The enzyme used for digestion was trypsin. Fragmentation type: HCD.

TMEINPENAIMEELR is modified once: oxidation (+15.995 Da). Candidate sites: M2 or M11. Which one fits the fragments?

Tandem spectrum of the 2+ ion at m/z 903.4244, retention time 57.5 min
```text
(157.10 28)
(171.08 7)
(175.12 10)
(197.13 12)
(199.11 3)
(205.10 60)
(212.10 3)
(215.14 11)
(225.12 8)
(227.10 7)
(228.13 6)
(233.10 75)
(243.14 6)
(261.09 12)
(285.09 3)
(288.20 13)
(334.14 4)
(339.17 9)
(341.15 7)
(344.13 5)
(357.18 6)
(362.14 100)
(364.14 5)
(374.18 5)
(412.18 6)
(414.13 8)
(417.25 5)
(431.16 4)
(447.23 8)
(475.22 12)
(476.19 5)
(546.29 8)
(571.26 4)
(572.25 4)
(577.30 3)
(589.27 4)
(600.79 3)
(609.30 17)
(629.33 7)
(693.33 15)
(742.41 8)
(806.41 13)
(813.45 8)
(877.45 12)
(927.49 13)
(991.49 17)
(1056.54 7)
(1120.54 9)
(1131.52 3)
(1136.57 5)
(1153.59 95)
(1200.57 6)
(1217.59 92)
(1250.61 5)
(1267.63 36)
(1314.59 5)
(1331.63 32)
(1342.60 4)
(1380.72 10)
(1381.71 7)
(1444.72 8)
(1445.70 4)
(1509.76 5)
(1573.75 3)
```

ion(s): b2 at 233.10, b3 at 362.14 and y10 at 1217.59 | fits: M11 | does not fit: M2. The site is M11: TMEINPENAIM(ox)EELR.

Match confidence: 0.99
Peak assignments: 175.12 -> y1, 288.20 -> y2, 417.25 -> y3, 546.29 -> y4, 693.33 -> y5, 806.41 -> y6, 877.45 -> y7, 991.49 -> y8, 1120.54 -> y9, 1217.59 -> y10, 609.30 -> y10²⁺, 1331.63 -> y11, 1444.72 -> y12, 1573.75 -> y13, 233.10 -> b2, 362.14 -> b3, 475.22 -> b4, 589.27 -> b5, 629.33 -> y5-CH4SO, 742.41 -> y6-CH4SO, 813.45 -> y7-CH4SO, 927.49 -> y8-CH4SO, 1056.54 -> y9-CH4SO, 1153.59 -> y10-CH4SO, 1200.57 -> y10-NH3, 577.30 -> y10-CH4SO²⁺, 600.79 -> y10-NH3²⁺, 1267.63 -> y11-CH4SO, 1314.59 -> y11-NH3, 1380.72 -> y12-CH4SO, 1509.76 -> y13-CH4SO, 344.13 -> b3-H2O, 571.26 -> b5-H2O, 205.10 -> a2, 334.14 -> a3, 447.23 -> a4, 199.11 -> internal PE-CO, 212.10 -> internal NP, 215.14 -> internal EI-CO, 225.12 -> internal EI-H2O, 227.10 -> internal PE, 228.13 -> internal IN, 243.14 -> internal EI, 261.09 -> internal ME, 339.17 -> internal EIN-H2O, 341.15 -> internal NPE, 357.18 -> internal EIN, 374.18 -> internal MEI, 412.18 -> internal PENA